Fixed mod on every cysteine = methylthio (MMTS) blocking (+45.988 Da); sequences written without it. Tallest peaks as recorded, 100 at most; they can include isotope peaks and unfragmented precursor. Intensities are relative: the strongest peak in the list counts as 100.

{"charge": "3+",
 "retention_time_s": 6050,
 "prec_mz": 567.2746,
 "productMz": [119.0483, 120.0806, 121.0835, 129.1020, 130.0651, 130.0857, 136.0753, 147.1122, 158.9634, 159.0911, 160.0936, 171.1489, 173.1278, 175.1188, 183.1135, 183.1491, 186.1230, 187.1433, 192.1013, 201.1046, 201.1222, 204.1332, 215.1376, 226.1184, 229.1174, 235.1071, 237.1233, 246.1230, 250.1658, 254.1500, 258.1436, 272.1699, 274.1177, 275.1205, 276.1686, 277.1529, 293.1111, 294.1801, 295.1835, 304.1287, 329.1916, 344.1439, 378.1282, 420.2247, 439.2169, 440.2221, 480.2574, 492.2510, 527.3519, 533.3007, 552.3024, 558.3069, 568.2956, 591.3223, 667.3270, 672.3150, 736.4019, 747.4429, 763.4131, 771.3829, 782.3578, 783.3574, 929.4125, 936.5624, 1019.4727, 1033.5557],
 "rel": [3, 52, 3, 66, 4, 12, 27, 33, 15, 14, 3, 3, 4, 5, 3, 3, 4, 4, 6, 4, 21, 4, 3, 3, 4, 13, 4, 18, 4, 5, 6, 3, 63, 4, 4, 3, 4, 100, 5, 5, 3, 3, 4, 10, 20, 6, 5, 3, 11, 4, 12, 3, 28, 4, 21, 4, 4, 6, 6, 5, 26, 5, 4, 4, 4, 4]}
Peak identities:
| m/z | ion |
|---|---|
| 147.1122 | y1 |
| 439.2169 | y3 |
| 552.3024 | y4 |
| 667.3270 | y5 |
| 782.3578 | y6 |
| 929.4125 | y7 |
| 672.3150 | y11 2+ |
| 771.3829 | b7 |
| 129.1020 | y1-H2O |
| 130.0857 | y1-NH3 |
| 258.1436 | y2-H2O |
| 130.0651 | y2-NH3 2+ |
| 344.1439 | internal DDI |
| 378.1282 | internal DFD |
| 120.0806 | immonium F |
| 136.0753 | immonium Y |
| 121.0835 | immonium F isotope |
| 440.2221 | y3 isotope |
| 783.3574 | y6 isotope |
Best hit: VKEGIEDFDDIYEK
Conf.: 0.99
Also possible: -
Modified residues: none | Precursor error: +1.8 ppm | From protein: General negative regulator of transcription subunit 5 (NOT5, Q12514) | Protein positions: 17-30 | Species: Saccharomyces cerevisiae | Measured neutral mass: 1698.802 Da | Stretches of unproven order: V1-E3, G4-D7, Y12-E13

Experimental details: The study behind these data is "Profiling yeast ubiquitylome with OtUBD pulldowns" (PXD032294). Sample organism: Saccharomyces cerevisiae. Recorded for this sample: material: whole cell lysate, affinity pulldown eluate; medium: YPD; time: mid-exponential phase. Proteins were digested with trypsin. Mass spectrometer: Q Exactive.